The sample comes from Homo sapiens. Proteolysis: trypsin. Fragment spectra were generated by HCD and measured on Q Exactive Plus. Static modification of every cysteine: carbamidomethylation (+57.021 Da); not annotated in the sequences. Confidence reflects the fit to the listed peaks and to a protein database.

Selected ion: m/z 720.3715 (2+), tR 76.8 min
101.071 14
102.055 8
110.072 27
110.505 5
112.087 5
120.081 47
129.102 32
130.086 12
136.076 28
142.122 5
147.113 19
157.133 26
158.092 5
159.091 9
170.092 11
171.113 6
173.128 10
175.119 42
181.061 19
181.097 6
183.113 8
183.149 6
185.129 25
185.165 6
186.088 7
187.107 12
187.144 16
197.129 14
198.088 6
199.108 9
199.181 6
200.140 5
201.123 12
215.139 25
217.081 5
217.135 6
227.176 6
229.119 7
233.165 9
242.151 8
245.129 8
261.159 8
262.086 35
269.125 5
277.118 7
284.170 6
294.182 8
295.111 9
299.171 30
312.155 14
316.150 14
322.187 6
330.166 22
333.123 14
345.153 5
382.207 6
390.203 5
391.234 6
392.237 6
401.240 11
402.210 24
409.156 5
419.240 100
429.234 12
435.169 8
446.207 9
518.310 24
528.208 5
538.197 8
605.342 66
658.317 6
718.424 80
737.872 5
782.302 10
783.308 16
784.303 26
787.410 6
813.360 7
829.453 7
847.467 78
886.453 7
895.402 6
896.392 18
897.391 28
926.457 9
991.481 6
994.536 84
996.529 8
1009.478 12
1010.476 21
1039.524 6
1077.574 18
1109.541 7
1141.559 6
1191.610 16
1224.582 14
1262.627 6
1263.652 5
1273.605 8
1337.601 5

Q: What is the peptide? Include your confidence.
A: {"IANM(ox)FELSVPFR": "99%"}

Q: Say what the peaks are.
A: 102.055 (E immonium); 112.087 (R-NH3 immonium); 120.081 (F immonium); 157.133 (a(2)); 158.092 (y(1)-NH3); 173.128 (int. LS-CO); 175.119 (y(1)); 183.113 (int. LS-H2O); 185.129 (b(2)); 186.088 (int. AN); 187.107 (int. SV); 197.129 (int. VP); 201.123 (int. LS); 217.135 (int. PF-CO); 245.129 (int. PF); 262.086 (int. NM(ox)); 277.118 (int. FE); 295.111 (int. M(ox)F); 299.171 (b(3)); 312.155 (int. ELS-H2O); 322.187 (y(2)); 330.166 (int. ELS); 333.123 (int. ANM(ox)); 382.207 (b(4)-CH4SO); 390.203 (int. FEL); 402.210 (y(3)-NH3); 409.156 (int. NM(ox)F); 419.240 (y(3)); 429.234 (int. ELSV); 446.207 (b(4)); 518.310 (y(4)); 538.197 (int. NM(ox)FE); 605.342 (y(5)); 658.317 (b(6)-CH4SO); 718.424 (y(6)); 829.453 (y(7)-H2O); 847.467 (y(7)); 994.536 (y(8)); 1077.574 (y(9)-CH4SO); 1191.610 (y(10)-CH4SO)

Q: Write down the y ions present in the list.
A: y1, y2, y3, y4, y5, y6, y7 and y8.

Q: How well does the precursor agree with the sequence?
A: The theoretical m/z is 720.3712, which gives an error of +0.4 ppm.